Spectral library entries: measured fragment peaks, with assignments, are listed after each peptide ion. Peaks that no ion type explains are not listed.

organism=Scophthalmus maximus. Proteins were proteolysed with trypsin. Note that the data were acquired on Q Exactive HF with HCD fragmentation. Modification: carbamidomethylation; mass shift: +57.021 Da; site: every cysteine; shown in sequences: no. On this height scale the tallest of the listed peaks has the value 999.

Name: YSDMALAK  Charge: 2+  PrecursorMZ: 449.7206
129.102, 83 "y1-18"
130.087, 42 "y1-17"
136.076, 999 "immonium Y"
147.113, 71 "y1"
223.108, 153 "a2"
251.103, 46 "b2"
318.111, 48 "internal DMA"
331.233, 48 "y3"
402.270, 45 "y4"
405.145, 46 "internal SDMA"
533.311, 64 "y5"
648.337, 168 "y6"
735.370, 356 "y7"
Posterior probability: 99%